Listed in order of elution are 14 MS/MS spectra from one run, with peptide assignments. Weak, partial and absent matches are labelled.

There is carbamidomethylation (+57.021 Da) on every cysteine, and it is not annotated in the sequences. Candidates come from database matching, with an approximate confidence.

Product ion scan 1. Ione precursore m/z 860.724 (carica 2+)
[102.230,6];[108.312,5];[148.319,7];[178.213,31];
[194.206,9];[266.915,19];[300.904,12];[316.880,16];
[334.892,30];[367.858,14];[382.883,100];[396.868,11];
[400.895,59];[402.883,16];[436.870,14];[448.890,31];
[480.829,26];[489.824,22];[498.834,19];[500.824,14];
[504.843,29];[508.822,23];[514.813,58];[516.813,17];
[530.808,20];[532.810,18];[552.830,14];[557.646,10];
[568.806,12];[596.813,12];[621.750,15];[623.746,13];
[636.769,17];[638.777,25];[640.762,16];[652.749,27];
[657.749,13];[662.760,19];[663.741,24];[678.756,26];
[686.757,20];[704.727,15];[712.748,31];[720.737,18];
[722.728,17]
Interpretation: not identified

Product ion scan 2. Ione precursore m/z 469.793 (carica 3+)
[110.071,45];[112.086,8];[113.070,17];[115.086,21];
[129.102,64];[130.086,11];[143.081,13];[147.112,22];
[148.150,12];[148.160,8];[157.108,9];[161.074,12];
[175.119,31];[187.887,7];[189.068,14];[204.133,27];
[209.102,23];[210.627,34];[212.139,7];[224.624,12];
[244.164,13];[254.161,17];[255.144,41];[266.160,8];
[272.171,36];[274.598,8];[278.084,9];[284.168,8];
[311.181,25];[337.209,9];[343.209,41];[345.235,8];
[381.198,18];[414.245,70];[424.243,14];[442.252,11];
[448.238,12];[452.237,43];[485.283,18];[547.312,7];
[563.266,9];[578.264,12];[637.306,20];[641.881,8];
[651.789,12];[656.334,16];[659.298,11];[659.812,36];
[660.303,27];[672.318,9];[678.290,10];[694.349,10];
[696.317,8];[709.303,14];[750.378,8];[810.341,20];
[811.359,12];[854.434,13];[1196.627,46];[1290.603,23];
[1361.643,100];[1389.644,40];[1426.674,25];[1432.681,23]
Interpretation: unidentified

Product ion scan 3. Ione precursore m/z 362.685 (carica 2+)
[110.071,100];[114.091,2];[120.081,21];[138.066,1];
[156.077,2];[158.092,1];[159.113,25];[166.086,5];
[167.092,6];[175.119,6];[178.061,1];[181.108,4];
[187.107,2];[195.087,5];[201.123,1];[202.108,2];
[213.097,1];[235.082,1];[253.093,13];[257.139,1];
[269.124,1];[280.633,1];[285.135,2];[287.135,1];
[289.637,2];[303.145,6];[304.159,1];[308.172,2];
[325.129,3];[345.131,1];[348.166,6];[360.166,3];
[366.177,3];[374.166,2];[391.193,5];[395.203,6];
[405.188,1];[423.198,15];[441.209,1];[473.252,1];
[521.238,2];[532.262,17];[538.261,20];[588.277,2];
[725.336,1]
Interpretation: no reliable match

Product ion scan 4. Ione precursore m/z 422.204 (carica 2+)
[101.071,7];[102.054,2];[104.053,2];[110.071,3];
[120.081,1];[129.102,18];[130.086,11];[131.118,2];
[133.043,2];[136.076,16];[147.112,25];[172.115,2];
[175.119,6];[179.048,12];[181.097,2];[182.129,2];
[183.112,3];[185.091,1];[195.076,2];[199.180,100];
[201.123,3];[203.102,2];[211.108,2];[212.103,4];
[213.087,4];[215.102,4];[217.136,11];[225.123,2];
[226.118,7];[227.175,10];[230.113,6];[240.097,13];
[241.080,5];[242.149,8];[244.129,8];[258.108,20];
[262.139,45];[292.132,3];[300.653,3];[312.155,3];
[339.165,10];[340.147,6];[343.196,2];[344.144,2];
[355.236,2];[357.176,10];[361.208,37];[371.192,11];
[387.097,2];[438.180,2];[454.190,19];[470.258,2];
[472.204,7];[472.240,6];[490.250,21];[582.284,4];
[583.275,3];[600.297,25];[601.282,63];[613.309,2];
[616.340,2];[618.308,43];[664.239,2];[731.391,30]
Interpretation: not identified

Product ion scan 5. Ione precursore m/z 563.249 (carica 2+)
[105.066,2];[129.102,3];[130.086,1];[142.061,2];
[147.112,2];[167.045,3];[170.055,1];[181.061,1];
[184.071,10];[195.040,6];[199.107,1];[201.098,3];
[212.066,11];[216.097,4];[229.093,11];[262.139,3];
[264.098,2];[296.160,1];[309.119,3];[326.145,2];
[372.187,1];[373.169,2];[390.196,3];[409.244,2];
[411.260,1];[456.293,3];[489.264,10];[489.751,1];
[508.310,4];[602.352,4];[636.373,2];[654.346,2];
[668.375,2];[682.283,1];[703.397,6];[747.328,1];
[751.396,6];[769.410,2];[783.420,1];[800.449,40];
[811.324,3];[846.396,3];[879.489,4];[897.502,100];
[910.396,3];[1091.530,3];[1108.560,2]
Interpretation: SQVEWM(+15.99)SDK, high, 90%
Calculated mass: 1124.4808 Da
Residues whose order the peaks leave open: S1-Q2, W5-S7
Fragment annotation:
| m/z | ion |
|---|---|
| 216.10 | b2 |
| 262.14 | y2 |
| 910.40 | y7 |
| 846.40 | y7-CH4SO |
| 129.10 | y1-H2O |
| 811.32 | y6 |
| 147.11 | y1 |
| 747.33 | y6-CH4SO |
| 682.28 | y5 |
| 130.09 | y1-NH3 |

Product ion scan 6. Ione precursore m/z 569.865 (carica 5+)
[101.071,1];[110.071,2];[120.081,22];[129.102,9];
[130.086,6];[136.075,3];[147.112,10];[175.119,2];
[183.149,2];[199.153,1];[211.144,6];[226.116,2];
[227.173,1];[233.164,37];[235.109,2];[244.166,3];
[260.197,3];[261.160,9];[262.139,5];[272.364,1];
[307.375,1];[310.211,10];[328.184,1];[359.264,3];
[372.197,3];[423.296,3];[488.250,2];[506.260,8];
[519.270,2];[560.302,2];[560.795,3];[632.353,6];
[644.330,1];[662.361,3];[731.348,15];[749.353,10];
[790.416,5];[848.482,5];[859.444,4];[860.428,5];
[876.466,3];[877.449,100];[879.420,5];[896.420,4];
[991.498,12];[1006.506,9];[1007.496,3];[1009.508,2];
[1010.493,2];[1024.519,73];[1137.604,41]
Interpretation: no reliable match

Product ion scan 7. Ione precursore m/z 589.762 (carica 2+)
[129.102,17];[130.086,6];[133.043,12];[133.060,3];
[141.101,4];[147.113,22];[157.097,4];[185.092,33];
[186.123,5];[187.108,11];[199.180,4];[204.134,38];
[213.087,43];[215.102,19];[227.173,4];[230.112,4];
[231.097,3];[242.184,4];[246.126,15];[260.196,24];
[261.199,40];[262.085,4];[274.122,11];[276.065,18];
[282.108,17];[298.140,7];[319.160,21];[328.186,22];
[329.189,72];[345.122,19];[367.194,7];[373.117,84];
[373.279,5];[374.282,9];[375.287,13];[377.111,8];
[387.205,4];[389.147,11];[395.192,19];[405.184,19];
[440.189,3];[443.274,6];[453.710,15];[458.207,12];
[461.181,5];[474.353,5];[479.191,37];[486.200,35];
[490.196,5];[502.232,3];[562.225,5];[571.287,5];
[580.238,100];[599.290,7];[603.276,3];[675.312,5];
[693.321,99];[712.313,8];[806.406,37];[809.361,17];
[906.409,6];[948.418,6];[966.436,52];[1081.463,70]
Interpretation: unassigned

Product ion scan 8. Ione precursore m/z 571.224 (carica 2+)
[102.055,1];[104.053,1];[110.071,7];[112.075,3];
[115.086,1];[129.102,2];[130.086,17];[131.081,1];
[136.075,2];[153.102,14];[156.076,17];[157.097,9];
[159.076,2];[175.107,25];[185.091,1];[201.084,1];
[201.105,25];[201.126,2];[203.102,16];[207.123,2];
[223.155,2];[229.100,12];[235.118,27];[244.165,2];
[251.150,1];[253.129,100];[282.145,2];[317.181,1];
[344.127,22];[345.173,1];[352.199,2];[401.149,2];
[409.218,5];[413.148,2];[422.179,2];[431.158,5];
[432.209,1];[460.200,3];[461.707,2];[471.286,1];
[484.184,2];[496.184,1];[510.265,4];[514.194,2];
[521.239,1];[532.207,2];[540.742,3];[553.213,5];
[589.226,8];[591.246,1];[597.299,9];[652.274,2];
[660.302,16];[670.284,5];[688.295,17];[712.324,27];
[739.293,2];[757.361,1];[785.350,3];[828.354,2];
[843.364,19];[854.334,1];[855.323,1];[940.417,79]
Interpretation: ASEDWMCSR, moderate, 65%
Fragment annotation:
| m/z | ion |
|---|---|
| 589.23 | b5 |
| 553.21 | y4 |
| 159.08 | b2 |
| 739.29 | y5 |
| 422.18 | y3 |
| 131.08 | a2 |
| 102.06 | imm E |
| 104.05 | imm M |
| 854.33 | y6 |

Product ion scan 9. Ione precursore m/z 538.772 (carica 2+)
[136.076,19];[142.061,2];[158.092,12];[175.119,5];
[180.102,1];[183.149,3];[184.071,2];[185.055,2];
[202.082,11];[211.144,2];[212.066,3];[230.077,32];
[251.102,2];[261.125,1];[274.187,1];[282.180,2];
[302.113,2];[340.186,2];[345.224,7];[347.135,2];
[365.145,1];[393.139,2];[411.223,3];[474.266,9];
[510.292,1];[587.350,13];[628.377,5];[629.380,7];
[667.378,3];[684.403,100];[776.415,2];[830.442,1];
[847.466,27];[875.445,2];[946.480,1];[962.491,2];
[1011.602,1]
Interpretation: unidentified

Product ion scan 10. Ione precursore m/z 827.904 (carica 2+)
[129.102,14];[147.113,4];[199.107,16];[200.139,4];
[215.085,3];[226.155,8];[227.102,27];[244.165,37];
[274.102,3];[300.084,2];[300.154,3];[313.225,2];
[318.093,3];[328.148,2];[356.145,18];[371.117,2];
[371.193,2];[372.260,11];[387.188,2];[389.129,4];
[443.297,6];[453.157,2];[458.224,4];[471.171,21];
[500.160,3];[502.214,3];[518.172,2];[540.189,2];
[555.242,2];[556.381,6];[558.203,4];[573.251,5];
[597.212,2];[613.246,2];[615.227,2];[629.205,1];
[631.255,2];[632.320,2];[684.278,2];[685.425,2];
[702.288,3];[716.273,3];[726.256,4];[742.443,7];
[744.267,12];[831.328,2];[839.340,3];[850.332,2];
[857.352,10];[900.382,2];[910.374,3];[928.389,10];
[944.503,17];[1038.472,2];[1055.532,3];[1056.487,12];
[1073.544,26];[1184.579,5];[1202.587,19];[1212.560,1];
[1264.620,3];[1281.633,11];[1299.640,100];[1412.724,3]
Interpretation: unassigned

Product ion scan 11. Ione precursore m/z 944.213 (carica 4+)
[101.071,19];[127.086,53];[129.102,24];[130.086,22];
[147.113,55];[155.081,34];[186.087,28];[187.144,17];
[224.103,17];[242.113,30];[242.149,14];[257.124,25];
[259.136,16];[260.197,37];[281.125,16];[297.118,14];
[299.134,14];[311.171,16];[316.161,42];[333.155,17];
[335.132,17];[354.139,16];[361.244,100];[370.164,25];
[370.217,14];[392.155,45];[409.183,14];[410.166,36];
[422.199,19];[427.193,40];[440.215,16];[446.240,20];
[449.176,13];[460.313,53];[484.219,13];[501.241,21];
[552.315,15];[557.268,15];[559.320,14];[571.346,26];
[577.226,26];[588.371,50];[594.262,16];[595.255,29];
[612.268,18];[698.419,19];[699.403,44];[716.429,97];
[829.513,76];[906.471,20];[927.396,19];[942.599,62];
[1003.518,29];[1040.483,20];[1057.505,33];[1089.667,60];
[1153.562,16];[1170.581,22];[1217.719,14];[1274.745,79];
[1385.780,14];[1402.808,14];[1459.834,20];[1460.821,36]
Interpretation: unidentified

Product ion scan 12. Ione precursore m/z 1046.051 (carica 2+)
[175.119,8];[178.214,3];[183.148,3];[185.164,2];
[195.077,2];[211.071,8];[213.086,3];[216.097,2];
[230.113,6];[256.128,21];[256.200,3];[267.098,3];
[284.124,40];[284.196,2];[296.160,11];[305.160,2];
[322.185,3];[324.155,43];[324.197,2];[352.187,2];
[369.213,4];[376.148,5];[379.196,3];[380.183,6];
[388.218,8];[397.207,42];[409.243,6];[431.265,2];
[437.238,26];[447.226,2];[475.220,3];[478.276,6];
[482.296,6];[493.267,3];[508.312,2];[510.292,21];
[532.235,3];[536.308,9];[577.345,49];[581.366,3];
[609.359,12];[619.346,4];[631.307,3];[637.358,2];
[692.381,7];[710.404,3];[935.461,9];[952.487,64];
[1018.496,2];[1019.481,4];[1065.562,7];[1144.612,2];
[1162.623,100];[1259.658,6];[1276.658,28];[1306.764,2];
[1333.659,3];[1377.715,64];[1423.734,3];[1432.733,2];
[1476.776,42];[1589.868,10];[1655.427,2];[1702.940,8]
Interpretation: not identified

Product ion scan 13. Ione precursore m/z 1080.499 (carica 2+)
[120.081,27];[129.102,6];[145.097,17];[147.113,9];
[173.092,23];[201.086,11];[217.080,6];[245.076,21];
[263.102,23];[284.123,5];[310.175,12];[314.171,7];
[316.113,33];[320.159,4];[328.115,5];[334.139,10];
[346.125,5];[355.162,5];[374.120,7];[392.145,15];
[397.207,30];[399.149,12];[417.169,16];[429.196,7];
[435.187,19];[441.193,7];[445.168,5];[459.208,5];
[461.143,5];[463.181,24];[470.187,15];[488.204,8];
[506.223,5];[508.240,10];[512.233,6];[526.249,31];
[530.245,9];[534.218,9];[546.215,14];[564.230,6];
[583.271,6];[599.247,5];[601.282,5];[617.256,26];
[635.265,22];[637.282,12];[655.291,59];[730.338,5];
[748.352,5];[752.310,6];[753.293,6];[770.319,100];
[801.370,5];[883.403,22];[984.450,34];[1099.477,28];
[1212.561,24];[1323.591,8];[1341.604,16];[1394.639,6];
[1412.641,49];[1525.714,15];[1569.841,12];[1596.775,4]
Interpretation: unassigned

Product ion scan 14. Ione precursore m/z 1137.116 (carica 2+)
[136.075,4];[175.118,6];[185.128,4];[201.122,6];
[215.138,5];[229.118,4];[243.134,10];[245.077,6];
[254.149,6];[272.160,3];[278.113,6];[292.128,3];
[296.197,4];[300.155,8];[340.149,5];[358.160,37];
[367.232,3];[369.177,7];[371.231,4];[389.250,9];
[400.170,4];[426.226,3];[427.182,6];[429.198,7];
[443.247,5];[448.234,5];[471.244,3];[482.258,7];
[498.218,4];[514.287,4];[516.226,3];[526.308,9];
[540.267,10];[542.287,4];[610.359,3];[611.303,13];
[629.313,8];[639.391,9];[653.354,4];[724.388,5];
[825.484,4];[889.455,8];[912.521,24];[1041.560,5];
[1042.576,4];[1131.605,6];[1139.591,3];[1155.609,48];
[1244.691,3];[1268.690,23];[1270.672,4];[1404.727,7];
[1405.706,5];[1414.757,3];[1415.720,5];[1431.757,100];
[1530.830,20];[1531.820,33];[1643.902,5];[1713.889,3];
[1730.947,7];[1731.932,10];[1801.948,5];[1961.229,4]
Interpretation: unknown

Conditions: Sample conditions: material: cells. Peptides were produced with trypsin as the protease. Instrument used: Orbitrap Fusion Lumos.